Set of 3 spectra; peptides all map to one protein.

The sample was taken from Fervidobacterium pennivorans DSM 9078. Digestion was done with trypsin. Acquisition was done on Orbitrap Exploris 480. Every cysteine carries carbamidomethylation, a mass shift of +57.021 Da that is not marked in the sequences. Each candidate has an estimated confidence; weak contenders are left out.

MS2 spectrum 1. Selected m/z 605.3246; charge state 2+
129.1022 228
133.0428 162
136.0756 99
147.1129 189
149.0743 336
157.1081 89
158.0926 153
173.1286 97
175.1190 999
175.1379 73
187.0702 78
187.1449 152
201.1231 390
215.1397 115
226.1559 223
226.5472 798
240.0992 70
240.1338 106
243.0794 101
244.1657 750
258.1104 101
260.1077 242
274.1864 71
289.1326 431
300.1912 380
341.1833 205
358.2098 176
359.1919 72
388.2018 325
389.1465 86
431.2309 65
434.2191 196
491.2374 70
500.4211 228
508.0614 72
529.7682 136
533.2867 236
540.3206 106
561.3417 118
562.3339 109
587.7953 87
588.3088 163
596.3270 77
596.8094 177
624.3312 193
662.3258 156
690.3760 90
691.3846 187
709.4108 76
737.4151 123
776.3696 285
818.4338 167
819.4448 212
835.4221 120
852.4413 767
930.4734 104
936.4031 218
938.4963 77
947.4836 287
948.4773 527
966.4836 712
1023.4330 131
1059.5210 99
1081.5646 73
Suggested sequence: RPCPIIDNPK
Match probability: 99%
Peak annotations: y1 = 147.1129 | y2 = 244.1657 | y3 = 358.2098 | b5 = 624.3312 | b6 = 737.4151 | b7 = 852.4413 | b8 = 966.4836 | y1-H2O = 129.1022 | y2-H2O = 226.1559 | y3-NH3 = 341.1833 | b7-NH3 = 835.4221 | b8-H2O = 948.4773 | p-NH3^2 = 596.8094 | immonium C(cam) = 133.0428

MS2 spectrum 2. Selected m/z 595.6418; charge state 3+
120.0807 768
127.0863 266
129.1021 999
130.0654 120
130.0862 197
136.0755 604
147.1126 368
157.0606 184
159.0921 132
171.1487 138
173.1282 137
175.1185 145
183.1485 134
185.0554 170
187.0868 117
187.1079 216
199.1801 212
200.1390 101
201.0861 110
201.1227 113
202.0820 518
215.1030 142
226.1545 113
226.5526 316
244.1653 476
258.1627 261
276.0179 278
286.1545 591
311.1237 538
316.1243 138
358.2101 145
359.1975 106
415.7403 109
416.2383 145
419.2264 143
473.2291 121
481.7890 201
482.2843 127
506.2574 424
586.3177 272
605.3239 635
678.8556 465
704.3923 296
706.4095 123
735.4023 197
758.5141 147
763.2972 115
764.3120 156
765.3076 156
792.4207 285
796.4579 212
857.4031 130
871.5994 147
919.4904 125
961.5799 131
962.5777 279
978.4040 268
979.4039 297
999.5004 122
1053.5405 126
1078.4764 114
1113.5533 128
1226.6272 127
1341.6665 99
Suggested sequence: SNNLFRPCPIIDNPK
Match probability: 99%
Peak annotations: y1 = 147.1126 | y2 = 244.1653 | y3 = 358.2101 | y4 = 473.2291 | y5 = 586.3177 | y7 = 796.4579 | y9 = 1053.5405 | y10^2 = 605.3239 | y11^2 = 678.8556 | y12^2 = 735.4023 | y13^2 = 792.4207 | b2 = 202.0820 | b3 = 316.1243 | y1-H2O = 129.1021 | y1-NH3 = 130.0862 | y2-H2O = 226.1545 | b2-NH3 = 185.0554 | immonium F = 120.0807

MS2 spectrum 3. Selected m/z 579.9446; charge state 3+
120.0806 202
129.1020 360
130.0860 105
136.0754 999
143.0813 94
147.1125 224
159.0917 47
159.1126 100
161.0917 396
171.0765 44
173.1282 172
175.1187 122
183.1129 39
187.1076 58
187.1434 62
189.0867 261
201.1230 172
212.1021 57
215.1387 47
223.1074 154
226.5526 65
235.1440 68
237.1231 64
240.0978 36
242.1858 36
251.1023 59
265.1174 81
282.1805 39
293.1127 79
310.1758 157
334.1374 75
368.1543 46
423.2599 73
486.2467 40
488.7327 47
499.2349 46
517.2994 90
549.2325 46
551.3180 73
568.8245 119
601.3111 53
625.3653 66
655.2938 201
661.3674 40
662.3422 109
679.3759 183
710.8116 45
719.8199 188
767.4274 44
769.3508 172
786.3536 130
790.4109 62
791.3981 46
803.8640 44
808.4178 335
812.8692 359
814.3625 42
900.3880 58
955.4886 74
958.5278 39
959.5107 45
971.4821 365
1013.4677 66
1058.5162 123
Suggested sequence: ISVEGFENETDWRR
Match probability: 99%
Peak annotations: y1 = 175.1187 | y3 = 517.2994 | y7^2 = 488.7327 | y10^2 = 655.2938 | y11^2 = 719.8199 | y12^2 = 769.3508 | y13^2 = 812.8692 | b2 = 201.1230 | y11-H2O^2 = 710.8116 | y13-H2O^2 = 803.8640 | b2-H2O = 183.1129 | b3-H2O = 282.1805 | a2 = 173.1282 | internal-EGF = 334.1374 | immonium F = 120.0806 | immonium W = 159.0917

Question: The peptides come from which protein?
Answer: Fe-S oxidoreductase (Ferpe_0414, H9UAL1).

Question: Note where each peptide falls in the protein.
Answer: ISVEGFENETDWRR (210-223), SNNLFRPCPIIDNPK (384-398), RPCPIIDNPK (389-398).

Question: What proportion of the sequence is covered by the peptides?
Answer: They cover 29 of 482 residues (6%).